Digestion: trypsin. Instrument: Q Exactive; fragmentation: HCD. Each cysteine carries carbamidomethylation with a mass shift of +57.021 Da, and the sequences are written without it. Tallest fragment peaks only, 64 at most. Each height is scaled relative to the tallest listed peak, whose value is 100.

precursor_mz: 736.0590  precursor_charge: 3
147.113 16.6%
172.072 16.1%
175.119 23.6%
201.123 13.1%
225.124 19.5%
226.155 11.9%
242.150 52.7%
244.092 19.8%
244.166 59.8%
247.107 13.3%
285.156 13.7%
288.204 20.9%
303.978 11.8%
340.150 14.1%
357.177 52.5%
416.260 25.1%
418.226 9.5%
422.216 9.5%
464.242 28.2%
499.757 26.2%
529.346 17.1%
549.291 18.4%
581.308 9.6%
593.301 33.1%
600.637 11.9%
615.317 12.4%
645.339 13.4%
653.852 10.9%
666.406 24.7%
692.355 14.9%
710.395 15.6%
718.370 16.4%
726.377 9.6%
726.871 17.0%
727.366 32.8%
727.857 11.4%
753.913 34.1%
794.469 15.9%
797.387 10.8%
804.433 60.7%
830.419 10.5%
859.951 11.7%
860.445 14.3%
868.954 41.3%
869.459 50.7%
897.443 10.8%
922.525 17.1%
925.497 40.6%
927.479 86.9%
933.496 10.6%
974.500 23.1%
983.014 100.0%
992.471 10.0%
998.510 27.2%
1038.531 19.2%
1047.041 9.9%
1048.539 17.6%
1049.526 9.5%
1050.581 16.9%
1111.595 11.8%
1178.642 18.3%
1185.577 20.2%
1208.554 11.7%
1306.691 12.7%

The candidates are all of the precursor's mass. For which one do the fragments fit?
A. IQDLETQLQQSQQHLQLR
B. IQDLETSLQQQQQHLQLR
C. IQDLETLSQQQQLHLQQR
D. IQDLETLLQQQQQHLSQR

B

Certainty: almost certain
Annotated peaks: {"175.119": "y1", "201.123": "SL internal", "225.124": "b2-NH3", "242.150": "b2", "244.092": "QD internal", "288.204": "y2", "340.150": "b3-NH3", "357.177": "b3", "416.260": "y3", "529.346": "y4", "581.308": "y9-NH3++", "645.339": "y10-NH3++", "653.852": "y10++", "666.406": "y5", "710.395": "y11++", "753.913": "y12++", "794.469": "y6", "804.433": "y13++", "830.419": "b14-H2O++", "859.951": "y14-H2O++", "860.445": "y14-NH3++", "868.954": "y14++", "869.459": "y14++ isotope", "922.525": "y7", "925.497": "y15++", "974.500": "y16-NH3++", "983.014": "y16++", "1038.531": "y17-NH3++", "1047.041": "y17++", "1050.581": "y8", "1178.642": "y9", "1306.691": "y10"}